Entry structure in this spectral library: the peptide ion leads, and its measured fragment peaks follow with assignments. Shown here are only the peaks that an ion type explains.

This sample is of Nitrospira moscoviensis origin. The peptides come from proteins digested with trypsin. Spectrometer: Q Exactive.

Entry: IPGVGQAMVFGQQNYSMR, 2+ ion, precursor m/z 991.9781
155.081 45 int. PG
157.096 6 int. GV
175.119 26 y1
183.149 17 a2
186.086 12 int. GQ
211.143 12 b2
254.148 51 int. PGV
257.124 14 int. QQ
268.164 35 b3
285.155 6 int. VGQ
306.158 6 y2
311.170 29 int. PGVG
339.237 28 a4
367.232 11 b4
393.189 16 y3
439.228 31 int. PGVGQ
510.264 25 int. PGVGQA
524.319 7 a6
552.313 8 b6
556.254 8 y4
595.354 6 a7
623.356 6 b7
670.297 11 y5
754.390 6 b8
798.353 12 y6
853.453 8 b9
926.409 8 y7
926.923 7 y17-NH3++
927.424 9 y17-NH3++ isotope
935.440 18 y17++
966.420 4 y8-NH3
983.429 62 y8
1130.497 100 y9
1229.568 48 y10
1360.607 54 y11
1431.641 53 y12
1542.688 4 y13-NH3
1559.711 13 y13
1599.705 4 y14-NH3
1616.725 56 y14
1715.794 6 y15
1772.800 21 y16
Estimated probability: 99%

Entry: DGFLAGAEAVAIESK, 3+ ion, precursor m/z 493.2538
102.055 25 Imm-E
120.080 100 Imm-F
129.102 32 y1-H2O
130.086 11 y1-NH3
147.112 16 y1
157.133 16 int. LA-CO
185.129 18 int. LA
234.144 33 y2
242.148 10 int. LAG
320.122 19 b3
345.176 21 y3-H2O
363.183 15 y3
476.264 19 y4
547.306 33 y5
646.373 15 y6
717.411 12 y7
Estimated probability: 99%

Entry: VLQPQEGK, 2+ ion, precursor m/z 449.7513
70.066 31 Imm-P
72.081 83 Imm-V
84.045 25 Imm-E-H2O
84.081 21 Imm-K-NH3
86.097 100 Imm-L/I
101.071 59 Imm-Q
129.102 29 y1-H2O
147.113 14 y1
185.164 83 a2
186.124 11 y2-H2O
213.159 25 b2
242.149 16 int. LQ
315.165 14 y3-H2O
333.176 23 y3
334.667 18 y6-H2O++
558.283 43 y5
669.320 16 y6-NH3
Estimated probability: 90%